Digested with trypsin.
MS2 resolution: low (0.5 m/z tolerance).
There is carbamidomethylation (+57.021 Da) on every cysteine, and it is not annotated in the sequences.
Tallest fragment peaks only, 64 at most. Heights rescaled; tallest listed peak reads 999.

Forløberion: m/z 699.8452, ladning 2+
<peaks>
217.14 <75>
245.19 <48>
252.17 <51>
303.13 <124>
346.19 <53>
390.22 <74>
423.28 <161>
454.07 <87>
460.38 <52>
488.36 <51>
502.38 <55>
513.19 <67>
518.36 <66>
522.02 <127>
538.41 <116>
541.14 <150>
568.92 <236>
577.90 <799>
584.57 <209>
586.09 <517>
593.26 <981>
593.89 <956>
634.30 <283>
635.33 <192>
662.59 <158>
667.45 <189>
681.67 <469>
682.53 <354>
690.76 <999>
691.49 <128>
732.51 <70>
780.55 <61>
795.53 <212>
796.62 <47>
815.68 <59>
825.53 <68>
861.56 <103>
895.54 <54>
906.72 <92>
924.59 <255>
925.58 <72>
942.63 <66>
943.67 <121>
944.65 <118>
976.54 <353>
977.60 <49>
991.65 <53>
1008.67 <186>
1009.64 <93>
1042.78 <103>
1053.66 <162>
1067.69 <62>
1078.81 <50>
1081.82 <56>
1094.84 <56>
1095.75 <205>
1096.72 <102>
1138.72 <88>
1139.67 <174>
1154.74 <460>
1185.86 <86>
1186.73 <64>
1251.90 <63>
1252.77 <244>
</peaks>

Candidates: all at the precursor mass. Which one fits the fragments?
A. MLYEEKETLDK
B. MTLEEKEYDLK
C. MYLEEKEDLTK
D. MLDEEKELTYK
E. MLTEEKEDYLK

The answer is MLTEEKEDYLK, option E.

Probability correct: 99%
Labelled peaks:
- 217.14: a2
- 245.19: b2
- 346.19: b3
- 423.28: y3
- 454.07: y7-H2O^2
- 518.36: y8-H2O^2
- 538.41: y4
- 568.92: y9-H2O^2
- 577.90: y9^2
- 667.45: y5
- 690.76: prec-H2O^2
- 732.51: b6
- 795.53: y6
- 796.62: y6+i
- 861.56: b7
- 924.59: y7
- 925.58: y7+i
- 976.54: b8
- 977.60: b8+i
- 1053.66: y8
- 1139.67: b9
- 1154.74: y9
- 1252.77: b10